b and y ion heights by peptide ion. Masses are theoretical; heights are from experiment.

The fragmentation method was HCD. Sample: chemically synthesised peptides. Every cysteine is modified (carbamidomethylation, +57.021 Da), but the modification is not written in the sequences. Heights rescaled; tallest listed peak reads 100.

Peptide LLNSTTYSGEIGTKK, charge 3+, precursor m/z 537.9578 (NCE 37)
* 147.113 -> 8 = y(1)+
* 227.175 -> 31 = b(2)+
* 275.208 -> 19 = y(2)+
* 376.255 -> 12 = y(3)+
* 410.232 -> 3 = y(8)++
* 433.277 -> 45 = y(4)+
* 491.764 -> 9 = y(9)++
* 542.288 -> 9 = y(10)++
* 546.361 -> 35 = y(5)+
* 592.812 -> 7 = y(11)++
* 636.328 -> 8 = y(12)++
* 675.404 -> 7 = y(6)+
* 693.349 -> 3 = y(13)++
* 732.425 -> 49 = y(7)+
* 819.457 -> 100 = y(8)+
* 982.520 -> 67 = y(9)+
* 1083.568 -> 49 = y(10)+
* 1184.616 -> 19 = y(11)+
* 1271.648 -> 8 = y(12)+

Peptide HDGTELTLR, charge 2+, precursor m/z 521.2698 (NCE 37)
* 175.119 -> 31 = y(1)+
* 253.093 -> 67 = b(2)+
* 288.203 -> 4 = y(2)+
* 310.115 -> 3 = b(3)+
* 377.672 -> 1 = b(7)++
* 389.251 -> 6 = y(3)+
* 411.162 -> 2 = b(4)+
* 502.335 -> 20 = y(4)+
* 540.205 -> 6 = b(5)+
* 631.377 -> 9 = y(5)+
* 653.289 -> 3 = b(6)+
* 732.425 -> 9 = y(6)+
* 754.337 -> 2 = b(7)+
* 789.446 -> 100 = y(7)+
* 867.421 -> 1 = b(8)+
* 904.473 -> 99 = y(8)+

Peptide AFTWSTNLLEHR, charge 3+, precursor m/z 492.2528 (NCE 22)
* 156.593 -> 1 = y(2)++
* 175.119 -> 1 = y(1)+
* 219.113 -> 15 = b(2)+
* 277.656 -> 1 = y(4)++
* 312.178 -> 3 = y(2)+
* 320.160 -> 5 = b(3)+
* 334.198 -> 1 = y(5)++
* 391.219 -> 1 = y(6)++
* 441.220 -> 8 = y(3)+
* 441.743 -> 3 = y(7)++
* 485.259 -> 21 = y(8)++
* 506.240 -> 1 = b(4)+
* 554.305 -> 7 = y(4)+
* 578.299 -> 31 = y(9)++
* 628.823 -> 100 = y(10)++
* 667.389 -> 1 = y(5)+
* 702.357 -> 6 = y(11)++
* 781.432 -> 1 = y(6)+
* 808.362 -> 1 = b(7)+
* 882.479 -> 1 = y(7)+
* 921.446 -> 1 = b(8)+
* 969.511 -> 5 = y(8)+
* 1155.591 -> 1 = y(9)+

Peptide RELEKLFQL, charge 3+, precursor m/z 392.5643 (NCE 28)
* 132.102 -> 100 = y(1)+
* 286.151 -> 38 = b(2)+
* 385.232 -> 32 = b(6)++
* 399.235 -> 46 = b(3)+
* 458.766 -> 72 = b(7)++
* 528.278 -> 65 = b(4)+
* 656.373 -> 51 = b(5)+
* 769.457 -> 15 = b(6)+

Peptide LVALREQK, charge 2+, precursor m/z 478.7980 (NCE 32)
* 147.113 -> 6 = y(1)+
* 213.160 -> 21 = b(2)+
* 275.171 -> 3 = y(2)+
* 284.197 -> 4 = b(3)+
* 337.203 -> 1 = y(5)++
* 372.722 -> 13 = y(6)++
* 397.281 -> 1 = b(4)+
* 404.214 -> 1 = y(3)+
* 422.256 -> 18 = y(7)++
* 553.382 -> 2 = b(5)+
* 560.315 -> 5 = y(4)+
* 673.399 -> 12 = y(5)+
* 682.425 -> 5 = b(6)+
* 744.436 -> 100 = y(6)+
* 810.483 -> 4 = b(7)+
* 843.505 -> 15 = y(7)+

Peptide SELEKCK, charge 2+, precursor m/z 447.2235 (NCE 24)
* 147.113 -> 91 = y(1)+
* 217.082 -> 72 = b(2)+
* 307.143 -> 14 = y(2)+
* 330.166 -> 9 = b(3)+
* 339.186 -> 41 = y(5)++
* 403.707 -> 16 = y(6)++
* 435.238 -> 20 = y(3)+
* 459.209 -> 5 = b(4)+
* 564.281 -> 37 = y(4)+
* 587.304 -> 2 = b(5)+
* 677.365 -> 100 = y(5)+
* 806.408 -> 2 = y(6)+

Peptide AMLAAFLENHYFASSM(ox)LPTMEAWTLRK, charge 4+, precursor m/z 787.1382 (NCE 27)
* 147.113 -> 20 = y(1)+
* 203.085 -> 100 = b(2)+
* 235.147 -> 10 = y(5)+++
* 303.214 -> 8 = y(2)+
* 316.169 -> 67 = b(3)+
* 387.206 -> 32 = b(4)+
* 416.298 -> 5 = y(3)+
* 458.243 -> 14 = b(5)+
* 517.346 -> 14 = y(4)+
* 568.300 -> 6 = y(9)++
* 605.312 -> 5 = b(6)+
* 616.826 -> 76 = y(10)++
* 673.368 -> 13 = y(11)++
* 703.425 -> 15 = y(5)+
* 704.840 -> 10 = b(12)++
* 718.396 -> 5 = b(7)+
* 746.886 -> 7 = y(12)++
* 767.038 -> 10 = y(19)+++
* 774.462 -> 21 = y(6)+
* 783.874 -> 5 = b(14)++
* 790.402 -> 12 = y(13)++
* 810.052 -> 9 = y(20)+++
* 833.918 -> 12 = y(14)++
* 847.747 -> 11 = y(21)+++
* 869.437 -> 17 = y(15)++
* 896.770 -> 42 = y(22)+++
* 903.505 -> 26 = y(7)+
* 920.449 -> 91 = y(23)+++
* 942.971 -> 14 = y(16)++
* 944.128 -> 71 = y(24)+++
* 961.481 -> 15 = b(9)+
* 981.823 -> 49 = y(25)+++
* 1024.503 -> 21 = y(17)++
* 1025.503 -> 19 = y(26)+++
* 1034.545 -> 16 = y(8)+
* 1135.593 -> 13 = y(9)+
* 1150.054 -> 8 = y(19)++
* 1232.646 -> 92 = y(10)+
* 1345.730 -> 9 = y(11)+
* 1408.672 -> 5 = b(12)+

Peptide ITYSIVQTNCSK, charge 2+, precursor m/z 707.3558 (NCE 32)
* 147.113 -> 4 = y(1)+
* 215.139 -> 44 = b(2)+
* 234.145 -> 8 = y(2)+
* 369.166 -> 1 = y(6)++
* 378.202 -> 3 = b(3)+
* 394.175 -> 21 = y(3)+
* 418.700 -> 2 = y(7)++
* 465.234 -> 16 = b(4)+
* 475.242 -> 1 = y(8)++
* 508.218 -> 28 = y(4)+
* 578.318 -> 2 = b(5)+
* 600.290 -> 2 = y(10)++
* 609.266 -> 55 = y(5)+
* 677.387 -> 1 = b(6)+
* 737.325 -> 52 = y(6)+
* 836.393 -> 100 = y(7)+
* 949.477 -> 27 = y(8)+
* 1036.509 -> 49 = y(9)+
* 1199.573 -> 31 = y(10)+
* 1300.620 -> 9 = y(11)+

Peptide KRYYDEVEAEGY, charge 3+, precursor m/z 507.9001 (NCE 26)
* 182.081 -> 100 = y(1)+
* 239.103 -> 80 = y(2)+
* 428.203 -> 4 = b(6)++
* 477.738 -> 11 = b(7)++
* 542.259 -> 42 = b(8)++
* 577.777 -> 53 = b(9)++
* 642.299 -> 52 = b(10)++
* 670.810 -> 57 = b(11)++
* 726.357 -> 6 = b(5)+
* 855.400 -> 9 = b(6)+
* 954.468 -> 13 = b(7)+
* 1083.510 -> 17 = b(8)+
* 1154.548 -> 7 = b(9)+

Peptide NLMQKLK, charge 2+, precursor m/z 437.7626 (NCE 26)
* 147.113 -> 13 = y(1)+
* 228.134 -> 25 = b(2)+
* 260.197 -> 6 = y(2)+
* 324.199 -> 3 = y(5)++
* 359.175 -> 6 = b(3)+
* 380.741 -> 18 = y(6)++
* 388.292 -> 8 = y(3)+
* 487.233 -> 2 = b(4)+
* 516.350 -> 20 = y(4)+
* 615.328 -> 2 = b(5)+
* 647.391 -> 100 = y(5)+
* 728.412 -> 6 = b(6)+
* 760.475 -> 9 = y(6)+

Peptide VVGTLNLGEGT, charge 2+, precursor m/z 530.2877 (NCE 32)
* 120.066 -> 100 = y(1)+
* 177.087 -> 92 = y(2)+
* 199.144 -> 78 = b(2)+
* 256.166 -> 18 = b(3)+
* 357.213 -> 15 = b(4)+
* 363.151 -> 15 = y(4)+
* 476.235 -> 7 = y(5)+
* 584.340 -> 23 = b(6)+
* 697.424 -> 32 = b(7)+
* 883.488 -> 11 = b(9)+

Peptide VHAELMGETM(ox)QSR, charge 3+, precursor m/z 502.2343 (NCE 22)
* 175.119 -> 8 = y(1)+
* 195.608 -> 2 = y(3)++
* 237.135 -> 24 = b(2)+
* 262.151 -> 22 = y(2)+
* 269.126 -> 12 = y(4)++
* 308.172 -> 6 = b(3)+
* 319.650 -> 78 = y(5)++
* 341.173 -> 4 = b(6)++
* 369.684 -> 9 = b(7)++
* 384.171 -> 6 = y(6)++
* 390.210 -> 43 = y(3)+
* 412.682 -> 25 = y(7)++
* 434.205 -> 10 = b(8)++
* 437.214 -> 15 = b(4)+
* 478.202 -> 9 = y(8)++
* 484.729 -> 17 = b(9)++
* 537.245 -> 54 = y(4)+
* 550.298 -> 100 = b(5)+
* 558.247 -> 4 = b(10)++
* 622.276 -> 4 = b(11)++
* 638.293 -> 83 = y(5)+
* 665.792 -> 2 = b(12)++
* 681.339 -> 61 = b(6)+
* 738.360 -> 37 = b(7)+
* 767.335 -> 12 = y(6)+
* 824.357 -> 57 = y(7)+
* 867.403 -> 43 = b(8)+
* 955.397 -> 2 = y(8)+
* 968.451 -> 5 = b(9)+
* 1115.486 -> 2 = b(10)+

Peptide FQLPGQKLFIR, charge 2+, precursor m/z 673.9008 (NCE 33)
* 175.119 -> 10 = y(1)+
* 276.134 -> 90 = b(2)+
* 288.203 -> 2 = y(2)+
* 389.218 -> 10 = b(3)+
* 402.758 -> 1 = y(6)++
* 431.269 -> 3 = y(7)++
* 435.271 -> 4 = y(3)+
* 479.795 -> 48 = y(8)++
* 536.337 -> 20 = y(9)++
* 548.355 -> 4 = y(4)+
* 600.367 -> 2 = y(10)++
* 676.450 -> 6 = y(5)+
* 804.509 -> 2 = y(6)+
* 861.531 -> 9 = y(7)+
* 912.530 -> 1 = b(8)+
* 958.583 -> 100 = y(8)+
* 1059.599 -> 1 = b(9)+
* 1071.667 -> 22 = y(9)+

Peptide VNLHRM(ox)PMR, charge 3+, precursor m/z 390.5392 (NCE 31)
* 175.119 -> 100 = y(1)+
* 214.119 -> 36 = b(2)+
* 353.678 -> 16 = y(5)++
* 403.212 -> 22 = y(3)+
* 422.207 -> 35 = y(6)++
* 478.749 -> 43 = y(7)++
* 535.771 -> 82 = y(8)++